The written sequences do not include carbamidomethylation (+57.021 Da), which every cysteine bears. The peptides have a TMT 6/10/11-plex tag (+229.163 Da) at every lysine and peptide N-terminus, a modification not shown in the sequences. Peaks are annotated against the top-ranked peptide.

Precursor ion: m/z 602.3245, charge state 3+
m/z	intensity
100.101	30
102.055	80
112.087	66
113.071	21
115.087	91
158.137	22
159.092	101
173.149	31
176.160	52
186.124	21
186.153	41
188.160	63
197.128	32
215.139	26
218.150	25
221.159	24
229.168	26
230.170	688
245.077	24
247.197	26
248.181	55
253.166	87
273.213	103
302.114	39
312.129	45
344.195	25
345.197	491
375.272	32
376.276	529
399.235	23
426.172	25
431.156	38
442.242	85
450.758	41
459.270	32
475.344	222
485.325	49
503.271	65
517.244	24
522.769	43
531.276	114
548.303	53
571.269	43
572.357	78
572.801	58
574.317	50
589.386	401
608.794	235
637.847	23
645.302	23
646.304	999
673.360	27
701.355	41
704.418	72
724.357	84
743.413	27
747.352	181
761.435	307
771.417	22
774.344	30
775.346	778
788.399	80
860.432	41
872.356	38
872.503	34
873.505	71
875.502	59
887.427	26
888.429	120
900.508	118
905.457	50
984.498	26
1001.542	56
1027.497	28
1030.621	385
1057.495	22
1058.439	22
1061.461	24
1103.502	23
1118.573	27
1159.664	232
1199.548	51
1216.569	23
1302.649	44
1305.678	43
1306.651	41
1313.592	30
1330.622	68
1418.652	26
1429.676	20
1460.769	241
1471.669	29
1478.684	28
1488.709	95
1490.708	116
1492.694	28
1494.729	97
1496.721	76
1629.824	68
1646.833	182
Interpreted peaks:
646.304  b3
775.346  b4
230.170  intact tag
376.276  y1
345.197  b1
589.386  y3
1030.621  y7
761.435  y5
1460.769  y10
608.794  b8^2
1159.664  y8
475.344  y2
747.352  a4
888.429  b5
900.508  y6-NH3
531.276  b2
159.092  Imm-W
442.242  int(IRGD)
102.055  Imm-E
572.357  y3-NH3
704.418  y4
1330.622  b9
112.087  Imm-R-NH3
1199.548  b8-NH3
522.769  b6^2
450.758  y6-NH3^2
860.432  a5
302.114  int(WD)
431.156  int(WDE)
459.270  y6^2
1313.592  b9-NH3
1027.497  b6-NH3
344.195  y4-NH3^2
245.077  int(DE)
637.847  y9^2
399.235  int(EIR)
1216.569  b8
Interpretation: DWDEIRGDNVK (firm)
PTMs: only the fixed ones
Chemical formula: C73[13C]8H127N19[15N]2O25
Error: -0.2 ppm
Explained intensity: 71%
Cleavages seen: 10 of 10
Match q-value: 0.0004
Organism: Homo sapiens
Residues whose order the peaks leave open: none

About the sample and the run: The sample originates from Homo sapiens. Experimental condition: material: lysate mix of HEK293, K-562, HepG2 cells and placenta; method: kinobeads pull-down, TMT labelled. Protein digestion was performed with trypsin.